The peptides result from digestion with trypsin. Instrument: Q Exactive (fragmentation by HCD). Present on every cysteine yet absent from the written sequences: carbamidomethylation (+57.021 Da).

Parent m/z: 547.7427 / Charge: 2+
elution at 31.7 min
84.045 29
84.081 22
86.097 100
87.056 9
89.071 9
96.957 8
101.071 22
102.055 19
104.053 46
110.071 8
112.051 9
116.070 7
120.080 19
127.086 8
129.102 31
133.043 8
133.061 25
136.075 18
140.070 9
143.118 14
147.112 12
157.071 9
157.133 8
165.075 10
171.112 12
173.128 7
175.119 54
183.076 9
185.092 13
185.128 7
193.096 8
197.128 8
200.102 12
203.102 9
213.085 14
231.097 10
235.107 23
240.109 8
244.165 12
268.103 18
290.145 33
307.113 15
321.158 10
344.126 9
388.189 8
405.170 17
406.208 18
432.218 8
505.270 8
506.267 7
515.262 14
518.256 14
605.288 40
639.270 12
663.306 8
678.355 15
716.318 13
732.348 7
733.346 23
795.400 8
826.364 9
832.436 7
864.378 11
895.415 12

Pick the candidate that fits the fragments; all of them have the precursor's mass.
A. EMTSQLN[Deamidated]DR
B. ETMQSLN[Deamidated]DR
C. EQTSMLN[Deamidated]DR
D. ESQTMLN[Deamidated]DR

The answer is ETMQSLN[Deamidated]DR, option B.

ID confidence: 0.99
Annotation:
175.12,y1
290.15,y2
405.17,y3
518.26,y4
605.29,y5
733.35,y6
864.38,y7
231.10,b2
716.32,y6-NH3
213.09,b2-H2O
344.13,b3-H2O
102.06,a1
203.10,a2
84.05,immonium E-H2O
86.10,immonium L/I
101.07,immonium Q
104.05,immonium M